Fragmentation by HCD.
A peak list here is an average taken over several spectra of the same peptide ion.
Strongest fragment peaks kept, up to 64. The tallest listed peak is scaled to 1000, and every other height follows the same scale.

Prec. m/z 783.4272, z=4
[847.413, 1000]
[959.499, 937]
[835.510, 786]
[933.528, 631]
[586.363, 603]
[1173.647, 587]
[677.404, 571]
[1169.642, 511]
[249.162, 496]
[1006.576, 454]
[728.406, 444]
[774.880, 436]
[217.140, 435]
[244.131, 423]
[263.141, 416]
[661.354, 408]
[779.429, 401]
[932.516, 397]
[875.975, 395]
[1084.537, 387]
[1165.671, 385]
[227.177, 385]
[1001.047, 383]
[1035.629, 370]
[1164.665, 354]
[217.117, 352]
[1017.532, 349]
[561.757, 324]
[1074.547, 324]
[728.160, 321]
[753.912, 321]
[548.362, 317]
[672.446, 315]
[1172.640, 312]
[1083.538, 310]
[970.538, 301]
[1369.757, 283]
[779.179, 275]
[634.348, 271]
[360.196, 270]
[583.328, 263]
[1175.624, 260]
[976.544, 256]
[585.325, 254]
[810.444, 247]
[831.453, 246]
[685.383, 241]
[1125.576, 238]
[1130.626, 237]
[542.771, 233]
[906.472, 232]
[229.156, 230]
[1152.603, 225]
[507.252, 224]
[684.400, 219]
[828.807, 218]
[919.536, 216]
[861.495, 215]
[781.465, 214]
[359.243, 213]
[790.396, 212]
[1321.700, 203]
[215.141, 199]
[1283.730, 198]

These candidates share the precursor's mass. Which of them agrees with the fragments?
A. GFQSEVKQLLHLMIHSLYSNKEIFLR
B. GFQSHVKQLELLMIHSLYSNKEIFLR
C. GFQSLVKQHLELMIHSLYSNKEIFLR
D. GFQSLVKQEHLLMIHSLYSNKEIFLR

It's A: GFQSEVKQLLHLMIHSLYSNKEIFLR.

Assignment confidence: 99%
Fragment ions: y23(3+) (933.528); y5 (677.404); y9 (1169.642); y8 (1006.576); prec-NH3(4+)+i (779.429); y15(2+) (932.516); y14(2+) (875.975); y16(2+) (1001.047); b9 (1017.532); y12(2+) (753.912); y4 (548.362); y11 (1369.757); prec-NH3(4+) (779.179); b11(2+) (634.348); y9(2+) (585.325); y13(2+) (810.444); y11(2+) (685.383); b10 (1130.626); y9-NH3 (1152.603); y7 (919.536); y21(3+) (861.495)